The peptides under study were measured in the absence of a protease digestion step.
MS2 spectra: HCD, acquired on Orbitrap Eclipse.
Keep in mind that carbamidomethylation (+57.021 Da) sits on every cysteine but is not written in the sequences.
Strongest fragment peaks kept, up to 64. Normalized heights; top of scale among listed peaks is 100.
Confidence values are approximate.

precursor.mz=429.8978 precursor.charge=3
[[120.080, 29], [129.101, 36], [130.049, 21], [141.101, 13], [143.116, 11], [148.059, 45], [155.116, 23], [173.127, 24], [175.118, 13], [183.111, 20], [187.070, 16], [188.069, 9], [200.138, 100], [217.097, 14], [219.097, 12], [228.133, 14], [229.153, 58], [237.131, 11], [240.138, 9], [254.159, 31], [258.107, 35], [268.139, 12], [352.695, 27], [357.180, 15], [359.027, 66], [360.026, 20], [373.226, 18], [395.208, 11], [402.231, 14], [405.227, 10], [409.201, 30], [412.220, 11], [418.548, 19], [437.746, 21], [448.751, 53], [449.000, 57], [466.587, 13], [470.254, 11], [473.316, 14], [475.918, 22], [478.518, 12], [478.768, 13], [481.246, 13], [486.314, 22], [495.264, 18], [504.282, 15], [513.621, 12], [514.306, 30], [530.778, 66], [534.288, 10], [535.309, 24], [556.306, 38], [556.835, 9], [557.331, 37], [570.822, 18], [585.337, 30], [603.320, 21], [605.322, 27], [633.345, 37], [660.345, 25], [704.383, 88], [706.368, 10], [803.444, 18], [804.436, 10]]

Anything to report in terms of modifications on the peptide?
No, none to report.

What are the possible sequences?
NIADAVACAKRV - confident, 99%

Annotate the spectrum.
200.138 a2
228.133 b2
258.107 int(ADA)
352.695 y6++
402.231 y7++
437.746 y8++
473.316 y4
495.264 y9++
530.778 y10++
633.345 y5
704.383 y6
803.444 y7

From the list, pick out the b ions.
b2.

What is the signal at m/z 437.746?
The m/z 437.746 peak is y8++, meaning the last 8 residues (AVACAKRV), charge 2+.

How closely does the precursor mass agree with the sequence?
Theory gives m/z 429.8994; the error is then -3.8 ppm.